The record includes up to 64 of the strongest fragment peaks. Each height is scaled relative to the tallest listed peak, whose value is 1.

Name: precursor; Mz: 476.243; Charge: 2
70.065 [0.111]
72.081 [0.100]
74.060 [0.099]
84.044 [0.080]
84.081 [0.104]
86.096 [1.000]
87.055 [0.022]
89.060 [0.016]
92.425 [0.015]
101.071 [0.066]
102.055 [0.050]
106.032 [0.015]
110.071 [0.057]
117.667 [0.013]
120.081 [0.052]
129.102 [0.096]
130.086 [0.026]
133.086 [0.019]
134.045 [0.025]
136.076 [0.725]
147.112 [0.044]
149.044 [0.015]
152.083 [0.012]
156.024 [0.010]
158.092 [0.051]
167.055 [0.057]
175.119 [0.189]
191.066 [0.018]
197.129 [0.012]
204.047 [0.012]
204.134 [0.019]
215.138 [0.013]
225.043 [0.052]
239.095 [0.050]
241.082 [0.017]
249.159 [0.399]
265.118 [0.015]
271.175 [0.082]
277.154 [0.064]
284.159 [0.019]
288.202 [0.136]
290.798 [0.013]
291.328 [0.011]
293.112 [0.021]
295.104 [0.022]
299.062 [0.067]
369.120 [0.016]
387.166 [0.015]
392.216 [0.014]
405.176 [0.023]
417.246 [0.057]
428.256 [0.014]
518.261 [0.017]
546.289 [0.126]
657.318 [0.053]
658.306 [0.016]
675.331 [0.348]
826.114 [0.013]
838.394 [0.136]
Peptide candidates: {"LYEEELR": "75%", "LYEEEIR": "20%"}
These differ only by I and L, which have the same mass.
Measured neutral mass: 950.471 Da
Ions assigned for the first candidate: immonium L/I = 86.096 | immonium Y = 136.076 | a2 = 249.159 | y5 = 675.331 | y1 = 175.119 | y2 = 288.202 | y6 = 838.394 | y4 = 546.289 | y2-NH3 = 271.175 | immonium E-H2O = 84.044 | b2 = 277.154 | y3 = 417.246 | y5-H2O = 657.318 | y1-NH3 = 158.092 | immonium E = 102.055 | int(YE) = 293.112 | y5-NH3 = 658.306 | int(YE-CO) = 265.118

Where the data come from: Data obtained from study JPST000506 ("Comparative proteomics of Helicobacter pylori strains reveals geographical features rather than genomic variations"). Conditions of this sample: organism: Helicobacter pylori. Proteolytic enzyme: trypsin.